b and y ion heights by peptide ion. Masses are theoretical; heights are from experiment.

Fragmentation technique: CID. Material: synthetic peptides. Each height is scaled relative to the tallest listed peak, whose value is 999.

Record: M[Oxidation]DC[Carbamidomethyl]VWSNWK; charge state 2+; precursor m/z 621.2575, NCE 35
263.070 / 180 [b2]
267.637 / 20 [y4++]
333.192 / 120 [y2]
423.100 / 210 [b3]
447.235 / 200 [y3]
490.226 / 120 [y7++]
522.169 / 400 [b4]
534.267 / 669 [y4]
547.740 / 60 [y8++]
708.248 / 310 [b5]
720.346 / 999 [y5]
795.280 / 70 [b6]
819.415 / 240 [y6]
909.323 / 60 [b7]
979.445 / 280 [y7]
1094.472 / 90 [y8]
1095.402 / 160 [b8]

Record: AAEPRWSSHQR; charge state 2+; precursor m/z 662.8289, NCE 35
440.236 / 30 [y3]
525.278 / 20 [b5]
527.268 / 999 [y4]
575.773 / 40 [b10++]
614.300 / 40 [y5]
800.380 / 70 [y6]
885.421 / 10 [b8]
1022.480 / 30 [b9]
1150.539 / 40 [b10]

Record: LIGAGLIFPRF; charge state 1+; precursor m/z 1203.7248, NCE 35
412.255 / 240 [b5]
419.240 / 180 [y3]
525.340 / 290 [b6]
566.309 / 220 [y4]
638.424 / 140 [b7]
679.393 / 120 [y5]
785.492 / 180 [b8]
792.477 / 70 [y6]
849.498 / 200 [y7]
920.535 / 170 [y8]
977.557 / 290 [y9]
1038.646 / 999 [b10]
1090.641 / 80 [y10]

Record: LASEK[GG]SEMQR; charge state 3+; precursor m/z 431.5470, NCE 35
175.119 / 20 [y1]
185.128 / 110 [b2]
217.613 / 30 [y3++]
303.178 / 50 [y2]
325.650 / 20 [y5++]
365.690 / 10 [b6++]
401.203 / 20 [b4]
434.218 / 20 [y3]
446.719 / 60 [y6++]
495.732 / 20 [b8++]
511.240 / 20 [y7++]
554.756 / 999 [y8++]
563.261 / 40 [y4]
590.275 / 230 [y9++]
643.341 / 20 [b5]
650.293 / 40 [y5]